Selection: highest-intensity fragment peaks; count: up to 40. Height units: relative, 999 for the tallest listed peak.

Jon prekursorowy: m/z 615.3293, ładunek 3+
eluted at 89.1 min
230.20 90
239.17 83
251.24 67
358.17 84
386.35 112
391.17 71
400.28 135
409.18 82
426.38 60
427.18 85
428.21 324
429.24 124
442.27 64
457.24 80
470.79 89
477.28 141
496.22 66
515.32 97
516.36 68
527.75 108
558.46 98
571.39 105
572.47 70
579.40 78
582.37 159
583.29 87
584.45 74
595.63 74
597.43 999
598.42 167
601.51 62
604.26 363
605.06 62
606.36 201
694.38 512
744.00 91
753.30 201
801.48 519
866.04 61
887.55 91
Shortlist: {"IEDVYGLNGQIEHK(tmt)": 0.99}
Modifications: a TMT 6/10/11-plex tag on K14
Chemical formula: C79[13C]4H131N20[15N]O26
Matched intensity: 28%
Cleavages seen: 8 of 13
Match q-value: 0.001
Protein match: Lipid droplet-associated hydrolase (Ldah, Q8BVA5)
Protein positions: 107-120
Taxon: Mus musculus
Observed mass: 1842.966 Da
Order taken from the database: G6-L7, Q10-K14
Explained peaks:
y5++: 442.27
y6++: 470.79
y7++: 527.75
y9+++: 409.18
y10++: 694.38
y11++: 744.00
y12++: 801.48
y13++: 866.04
b3: 358.17
b4: 457.24

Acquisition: Biological source: Mus musculus. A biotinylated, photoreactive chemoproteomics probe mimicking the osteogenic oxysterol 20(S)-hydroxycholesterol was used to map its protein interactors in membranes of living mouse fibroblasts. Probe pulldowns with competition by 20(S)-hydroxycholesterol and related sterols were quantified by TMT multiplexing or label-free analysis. Sample conditions: strain: NIH3T3; material: cell lysate; extract: biotinylated 20(S)-hydroxycholesterol probe pulldown; method: TMT6plex labelling, real-time search. The proteins were cleaved with trypsin. Fragmentation technique: CID. Fragment tolerance: 0.5 m/z.